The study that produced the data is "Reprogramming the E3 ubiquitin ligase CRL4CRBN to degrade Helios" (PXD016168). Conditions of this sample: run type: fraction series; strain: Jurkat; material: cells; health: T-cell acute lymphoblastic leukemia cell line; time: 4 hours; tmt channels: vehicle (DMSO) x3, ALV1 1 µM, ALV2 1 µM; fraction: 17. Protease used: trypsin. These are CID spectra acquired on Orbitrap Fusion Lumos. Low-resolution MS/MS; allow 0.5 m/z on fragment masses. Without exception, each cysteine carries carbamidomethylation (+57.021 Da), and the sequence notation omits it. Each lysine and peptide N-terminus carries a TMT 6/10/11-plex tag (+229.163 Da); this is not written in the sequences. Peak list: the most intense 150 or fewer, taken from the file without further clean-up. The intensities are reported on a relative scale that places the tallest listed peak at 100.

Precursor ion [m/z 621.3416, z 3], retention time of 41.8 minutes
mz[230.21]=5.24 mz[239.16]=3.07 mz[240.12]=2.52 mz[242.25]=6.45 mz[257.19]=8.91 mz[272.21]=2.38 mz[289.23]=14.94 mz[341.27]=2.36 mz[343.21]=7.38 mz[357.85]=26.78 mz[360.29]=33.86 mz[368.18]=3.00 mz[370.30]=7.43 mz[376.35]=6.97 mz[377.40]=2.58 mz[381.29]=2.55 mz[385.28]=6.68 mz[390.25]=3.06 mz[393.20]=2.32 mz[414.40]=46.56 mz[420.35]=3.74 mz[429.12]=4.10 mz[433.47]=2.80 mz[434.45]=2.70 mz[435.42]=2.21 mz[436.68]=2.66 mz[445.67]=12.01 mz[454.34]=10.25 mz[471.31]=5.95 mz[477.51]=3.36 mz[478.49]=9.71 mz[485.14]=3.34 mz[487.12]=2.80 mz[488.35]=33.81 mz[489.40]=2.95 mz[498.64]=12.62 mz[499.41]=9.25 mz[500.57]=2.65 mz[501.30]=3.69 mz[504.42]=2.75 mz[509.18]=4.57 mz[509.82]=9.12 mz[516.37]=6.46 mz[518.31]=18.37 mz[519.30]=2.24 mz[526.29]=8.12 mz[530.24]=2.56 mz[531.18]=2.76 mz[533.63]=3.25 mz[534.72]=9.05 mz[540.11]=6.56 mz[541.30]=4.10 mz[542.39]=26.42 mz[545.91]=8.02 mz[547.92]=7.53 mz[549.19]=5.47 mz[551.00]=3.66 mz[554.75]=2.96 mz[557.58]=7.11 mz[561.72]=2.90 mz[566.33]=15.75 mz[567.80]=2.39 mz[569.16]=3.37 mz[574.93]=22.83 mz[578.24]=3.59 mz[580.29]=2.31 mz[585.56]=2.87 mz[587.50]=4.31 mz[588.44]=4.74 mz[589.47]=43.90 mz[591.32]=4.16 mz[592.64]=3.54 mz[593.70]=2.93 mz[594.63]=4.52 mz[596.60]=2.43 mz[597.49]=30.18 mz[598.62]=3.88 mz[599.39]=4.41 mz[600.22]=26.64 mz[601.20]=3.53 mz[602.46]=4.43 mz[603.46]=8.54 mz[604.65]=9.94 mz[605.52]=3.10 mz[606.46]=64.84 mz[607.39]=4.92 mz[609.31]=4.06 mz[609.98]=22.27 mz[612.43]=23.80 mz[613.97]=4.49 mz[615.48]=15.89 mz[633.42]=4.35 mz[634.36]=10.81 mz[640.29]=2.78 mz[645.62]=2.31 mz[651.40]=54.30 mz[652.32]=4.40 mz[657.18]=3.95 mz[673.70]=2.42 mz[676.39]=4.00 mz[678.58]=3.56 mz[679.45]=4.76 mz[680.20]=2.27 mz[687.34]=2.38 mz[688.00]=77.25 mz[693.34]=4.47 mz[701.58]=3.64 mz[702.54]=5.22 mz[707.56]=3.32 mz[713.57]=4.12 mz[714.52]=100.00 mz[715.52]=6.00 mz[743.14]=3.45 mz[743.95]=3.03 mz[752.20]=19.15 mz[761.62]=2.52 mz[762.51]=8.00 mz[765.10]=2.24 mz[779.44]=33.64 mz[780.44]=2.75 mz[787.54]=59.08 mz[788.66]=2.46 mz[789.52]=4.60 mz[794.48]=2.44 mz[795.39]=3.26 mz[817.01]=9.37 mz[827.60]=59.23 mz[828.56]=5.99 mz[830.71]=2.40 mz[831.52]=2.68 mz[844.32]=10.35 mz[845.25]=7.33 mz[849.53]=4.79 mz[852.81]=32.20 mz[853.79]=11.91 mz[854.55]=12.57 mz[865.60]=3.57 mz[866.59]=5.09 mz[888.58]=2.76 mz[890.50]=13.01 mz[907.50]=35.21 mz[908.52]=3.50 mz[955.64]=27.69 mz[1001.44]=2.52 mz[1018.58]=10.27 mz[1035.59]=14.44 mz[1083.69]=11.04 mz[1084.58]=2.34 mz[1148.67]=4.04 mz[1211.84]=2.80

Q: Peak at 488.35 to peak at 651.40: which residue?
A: That is a gap of 163.05, so it matches tyrosine (Y) (residue mass 163.06).

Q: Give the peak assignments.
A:
289.23  y2 +NR
360.29  y3 +A
488.35  y4 +Q
651.40  y5 +Y
779.44  y6 +Q
907.50  y7 +Q
454.34  y7 2+
1035.59  y8 +Q
518.31  y8 2+
1148.67  y9 +I
574.93  y9 2+
516.37  b3 +QAS
615.48  b4 +V
714.52  b5 +V
357.85  b5 2+
827.60  b6 +I
414.40  b6 2+
955.64  b7 +Q
478.49  b7 2+
1083.69  b8 +Q
542.39  b8 2+
1211.84  b9 +Q
606.46  b9 2+
688.00  b10 2+ +Y
752.20  b11 2+ +Q
787.54  b12 2+ +A
634.36  y5-NH3
890.50  y7-NH3
1018.58  y8-NH3
597.49  b9-H2O 2+ or b4-H2O
489.40  y4 M+1
652.32  y5 M+1
715.52  b5 M+1
780.44  y6 M+1
828.56  b6 M+1
908.52  y7 M+1
1084.58  b8 M+1

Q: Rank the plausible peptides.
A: {"QASVVIQQQYQANR": 0.99}

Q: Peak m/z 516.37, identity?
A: m/z 516.37 is identified as b3, representing the first 3 residues (QAS), charge 1+.